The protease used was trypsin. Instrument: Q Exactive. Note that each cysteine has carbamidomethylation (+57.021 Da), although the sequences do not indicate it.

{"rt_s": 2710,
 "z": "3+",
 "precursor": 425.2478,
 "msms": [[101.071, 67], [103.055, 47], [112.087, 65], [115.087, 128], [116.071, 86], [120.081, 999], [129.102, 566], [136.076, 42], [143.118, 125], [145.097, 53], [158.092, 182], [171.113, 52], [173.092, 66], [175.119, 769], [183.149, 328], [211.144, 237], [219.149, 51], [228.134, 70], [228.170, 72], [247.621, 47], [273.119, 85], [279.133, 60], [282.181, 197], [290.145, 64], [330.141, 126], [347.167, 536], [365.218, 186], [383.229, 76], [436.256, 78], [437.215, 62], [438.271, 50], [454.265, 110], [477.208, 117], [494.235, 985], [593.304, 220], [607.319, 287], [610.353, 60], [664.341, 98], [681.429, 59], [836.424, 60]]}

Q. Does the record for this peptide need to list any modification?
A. Negative.

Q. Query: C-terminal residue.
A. Arginine [R].

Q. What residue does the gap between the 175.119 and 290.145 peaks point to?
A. Peak-to-peak difference 115.026; matches aspartate (D), residue mass 115.027.

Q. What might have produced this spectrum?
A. VKPLATAVFGDR (0.98)

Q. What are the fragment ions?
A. 120.08 imm(F) | 494.24 y4 | 175.12 y1 | 347.17 y3 | 211.14 b2-NH3 | 593.30 y5 | 282.18 internal PLA | 158.09 y1-NH3 | 330.14 y3-NH3 | 143.12 internal AV-CO | 477.21 y4-NH3 | 454.27 internal PLATA | 664.34 y6 | 273.12 y2-NH3 | 383.23 internal PLAT | 228.17 b2 | 173.09 internal AT | 112.09 imm(R-NH3) | 290.15 y2 | 836.42 y8 | 681.43 b7 | 145.10 internal AT-CO | 171.11 internal AV | 247.62 y4^2